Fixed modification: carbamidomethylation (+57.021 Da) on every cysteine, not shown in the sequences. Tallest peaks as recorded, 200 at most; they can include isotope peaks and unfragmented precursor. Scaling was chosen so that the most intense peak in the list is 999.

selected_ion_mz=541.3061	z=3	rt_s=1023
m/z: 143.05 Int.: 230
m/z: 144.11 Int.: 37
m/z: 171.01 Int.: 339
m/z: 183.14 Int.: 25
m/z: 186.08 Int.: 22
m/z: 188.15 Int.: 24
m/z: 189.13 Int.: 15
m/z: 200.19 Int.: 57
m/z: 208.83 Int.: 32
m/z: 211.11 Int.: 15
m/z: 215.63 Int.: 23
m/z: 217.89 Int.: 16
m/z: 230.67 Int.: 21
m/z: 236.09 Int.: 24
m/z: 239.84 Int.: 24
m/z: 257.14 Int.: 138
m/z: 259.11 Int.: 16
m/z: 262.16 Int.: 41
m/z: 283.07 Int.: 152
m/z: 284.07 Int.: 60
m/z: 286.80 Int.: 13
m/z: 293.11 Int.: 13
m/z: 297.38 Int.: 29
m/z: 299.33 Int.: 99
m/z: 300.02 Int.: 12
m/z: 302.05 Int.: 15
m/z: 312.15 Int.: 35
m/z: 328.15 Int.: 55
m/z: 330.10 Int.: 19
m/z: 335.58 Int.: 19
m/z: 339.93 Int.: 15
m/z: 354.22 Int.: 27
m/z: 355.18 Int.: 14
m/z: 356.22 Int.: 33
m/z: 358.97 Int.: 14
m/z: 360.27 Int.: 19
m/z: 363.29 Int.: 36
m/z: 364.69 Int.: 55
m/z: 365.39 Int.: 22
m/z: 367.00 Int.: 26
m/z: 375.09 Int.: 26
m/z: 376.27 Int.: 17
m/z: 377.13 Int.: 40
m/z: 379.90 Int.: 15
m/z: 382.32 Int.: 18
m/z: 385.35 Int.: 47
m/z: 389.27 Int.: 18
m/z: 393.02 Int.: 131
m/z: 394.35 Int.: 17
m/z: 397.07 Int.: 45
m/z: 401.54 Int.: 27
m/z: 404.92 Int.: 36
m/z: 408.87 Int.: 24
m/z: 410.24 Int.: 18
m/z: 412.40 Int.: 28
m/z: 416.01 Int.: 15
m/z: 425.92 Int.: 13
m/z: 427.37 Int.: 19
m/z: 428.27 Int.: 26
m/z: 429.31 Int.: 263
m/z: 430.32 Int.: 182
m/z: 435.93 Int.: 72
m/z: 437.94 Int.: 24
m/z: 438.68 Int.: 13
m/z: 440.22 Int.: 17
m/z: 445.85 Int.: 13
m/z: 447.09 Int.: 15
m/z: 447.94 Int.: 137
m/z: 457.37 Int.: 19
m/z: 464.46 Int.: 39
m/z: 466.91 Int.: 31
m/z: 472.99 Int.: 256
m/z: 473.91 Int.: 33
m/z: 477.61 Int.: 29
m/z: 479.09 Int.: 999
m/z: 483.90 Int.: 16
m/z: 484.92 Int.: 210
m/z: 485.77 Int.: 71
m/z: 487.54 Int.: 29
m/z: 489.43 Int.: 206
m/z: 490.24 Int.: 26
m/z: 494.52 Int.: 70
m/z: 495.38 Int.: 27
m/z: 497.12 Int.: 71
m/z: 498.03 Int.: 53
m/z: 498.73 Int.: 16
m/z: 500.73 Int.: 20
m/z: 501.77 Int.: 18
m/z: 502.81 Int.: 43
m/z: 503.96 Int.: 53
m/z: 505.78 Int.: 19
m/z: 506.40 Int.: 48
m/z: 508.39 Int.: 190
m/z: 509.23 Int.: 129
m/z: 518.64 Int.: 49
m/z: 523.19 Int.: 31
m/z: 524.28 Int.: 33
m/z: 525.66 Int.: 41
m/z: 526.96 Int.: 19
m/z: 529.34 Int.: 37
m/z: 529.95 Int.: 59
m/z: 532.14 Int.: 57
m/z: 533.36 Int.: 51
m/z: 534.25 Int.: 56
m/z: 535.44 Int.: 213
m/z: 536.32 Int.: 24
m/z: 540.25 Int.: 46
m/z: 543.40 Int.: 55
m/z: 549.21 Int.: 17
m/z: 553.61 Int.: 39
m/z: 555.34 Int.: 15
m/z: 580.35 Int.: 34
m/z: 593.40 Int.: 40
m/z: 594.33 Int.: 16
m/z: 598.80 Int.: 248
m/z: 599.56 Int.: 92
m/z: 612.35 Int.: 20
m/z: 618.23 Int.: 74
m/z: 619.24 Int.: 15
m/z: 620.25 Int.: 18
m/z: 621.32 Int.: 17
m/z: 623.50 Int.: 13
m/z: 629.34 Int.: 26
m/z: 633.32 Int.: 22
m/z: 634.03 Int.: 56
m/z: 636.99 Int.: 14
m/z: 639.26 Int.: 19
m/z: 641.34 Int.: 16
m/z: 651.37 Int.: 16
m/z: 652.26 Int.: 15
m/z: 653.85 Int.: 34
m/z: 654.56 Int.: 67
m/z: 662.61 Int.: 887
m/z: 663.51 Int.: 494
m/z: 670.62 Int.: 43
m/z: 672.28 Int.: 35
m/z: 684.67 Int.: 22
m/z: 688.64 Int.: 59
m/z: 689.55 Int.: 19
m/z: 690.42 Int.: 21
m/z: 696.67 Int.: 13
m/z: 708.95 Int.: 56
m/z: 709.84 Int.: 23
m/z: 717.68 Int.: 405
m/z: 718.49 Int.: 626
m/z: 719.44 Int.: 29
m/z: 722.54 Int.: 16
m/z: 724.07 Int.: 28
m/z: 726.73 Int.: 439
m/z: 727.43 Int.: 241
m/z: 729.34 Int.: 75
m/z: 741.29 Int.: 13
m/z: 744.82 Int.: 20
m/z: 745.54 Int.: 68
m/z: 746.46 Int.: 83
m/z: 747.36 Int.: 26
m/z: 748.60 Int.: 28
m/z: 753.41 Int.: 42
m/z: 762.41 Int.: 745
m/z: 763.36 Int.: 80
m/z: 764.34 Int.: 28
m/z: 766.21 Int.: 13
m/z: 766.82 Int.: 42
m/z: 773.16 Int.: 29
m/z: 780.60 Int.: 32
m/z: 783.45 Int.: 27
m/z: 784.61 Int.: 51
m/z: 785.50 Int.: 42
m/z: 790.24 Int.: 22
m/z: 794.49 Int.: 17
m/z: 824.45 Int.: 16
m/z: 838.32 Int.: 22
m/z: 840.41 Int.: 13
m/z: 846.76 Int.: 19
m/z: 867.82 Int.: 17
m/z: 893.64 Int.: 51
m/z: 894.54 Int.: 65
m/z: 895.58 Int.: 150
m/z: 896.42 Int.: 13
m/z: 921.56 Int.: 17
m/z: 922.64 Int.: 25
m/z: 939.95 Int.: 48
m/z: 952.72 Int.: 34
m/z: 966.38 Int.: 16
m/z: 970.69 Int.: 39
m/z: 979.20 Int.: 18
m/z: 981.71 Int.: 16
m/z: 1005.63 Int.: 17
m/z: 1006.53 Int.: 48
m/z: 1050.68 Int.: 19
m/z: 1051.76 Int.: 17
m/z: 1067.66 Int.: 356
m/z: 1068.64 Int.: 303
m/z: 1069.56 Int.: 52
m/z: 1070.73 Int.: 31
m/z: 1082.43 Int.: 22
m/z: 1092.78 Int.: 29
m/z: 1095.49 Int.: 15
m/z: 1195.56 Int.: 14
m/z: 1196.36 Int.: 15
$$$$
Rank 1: VAQGAKPGEGGQLPGKK
Confidence in the match: confident
Close rivals: none found
Mods: none
Formula: C70H120N22O22
Bond coverage: 9 of 16
Precursor neutral mass: 1620.896 Da
Order taken from the database: P7-E9, G11-L13, P14-K17
Peak labels:
| m/z | ion |
|---|---|
| 143.05 | a2 |
| 171.01 | b2 |
| 257.14 | y2-H2O |
| 299.33 | b3 or y9-H2O³⁺ |
| 356.22 | b4 |
| 393.02 | y8²⁺ |
| 429.31 | y4 |
| 484.92 | y15³⁺ |
| 508.39 | y16³⁺ |
| 535.44 | precursor-H2O³⁺ |
| 598.80 | y12²⁺ |
| 662.61 | y14²⁺ |
| 726.73 | y15²⁺ |
| 727.43 | y7 |
| 762.41 | y16²⁺ |
| 895.58 | b10 or y9-H2O |
| 1067.66 | y11 |
| 1068.64 | y11 isotope |

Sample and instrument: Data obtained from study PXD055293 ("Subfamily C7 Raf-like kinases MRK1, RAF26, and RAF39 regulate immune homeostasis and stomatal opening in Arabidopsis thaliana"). Taxonomy: Arabidopsis thaliana. Experimental condition: extract: anti-GFP immunoprecipitation. Enzyme: trypsin. Mass spectrometer: Orbitrap Fusion. MS2 resolution: low (0.5 m/z tolerance).